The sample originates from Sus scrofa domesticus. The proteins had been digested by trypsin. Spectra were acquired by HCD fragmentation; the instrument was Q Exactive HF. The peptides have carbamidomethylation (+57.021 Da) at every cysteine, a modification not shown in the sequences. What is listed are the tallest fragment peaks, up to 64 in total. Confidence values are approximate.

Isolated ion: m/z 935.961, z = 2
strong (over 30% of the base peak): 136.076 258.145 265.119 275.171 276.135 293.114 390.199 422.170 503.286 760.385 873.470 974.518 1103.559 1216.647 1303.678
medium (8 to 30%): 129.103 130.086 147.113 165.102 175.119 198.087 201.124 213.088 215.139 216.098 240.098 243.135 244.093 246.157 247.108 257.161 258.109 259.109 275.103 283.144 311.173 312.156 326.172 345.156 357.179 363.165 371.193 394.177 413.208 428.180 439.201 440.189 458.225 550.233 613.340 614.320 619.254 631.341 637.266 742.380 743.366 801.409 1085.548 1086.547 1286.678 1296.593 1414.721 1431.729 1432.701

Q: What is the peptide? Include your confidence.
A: EYFQSLETIEQIDQK
Probability correct: 99%

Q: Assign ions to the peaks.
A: 129.10 is y1-H2O, 130.09 is y1-NH3, 136.08 is imm(Y), 147.11 is y1, 198.09 is int QS-H2O, 201.12 is int SL, 215.14 is int TI, 216.10 is int QS, 240.10 is int EQ-H2O, 243.14 is int LE, 244.09 is int DQ, 257.16 is y2-H2O, 258.11 is int EQ, 258.15 is y2-NH3, 265.12 is a2, 275.10 is b2-H2O, 275.17 is y2, 276.14 is int FQ, 293.11 is b2, 345.16 is int FQS-H2O, 357.18 is int QID, 363.17 is int FQS, 371.19 is int IEQ, 390.20 is y3, 422.17 is b3-H2O, 439.20 is int YFQ, 458.23 is int QSLE, 503.29 is y4, 550.23 is b4-H2O, 614.32 is y5-NH3, 631.34 is y5, 637.27 is b5-H2O, 742.38 is y6-H2O, 743.37 is y6-NH3, 760.39 is y6, 873.47 is y7, 974.52 is y8, 1085.55 is y9-H2O, 1086.55 is y9-H2O isotope, 1103.56 is y9, 1216.65 is y10, 1303.68 is y11, 1414.72 is y12-NH3, 1431.73 is y12

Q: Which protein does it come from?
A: Ig-like domain-containing protein (A0A8D2BNP2), residues 4299 to 4313; number of other genes with the same peptide: 19.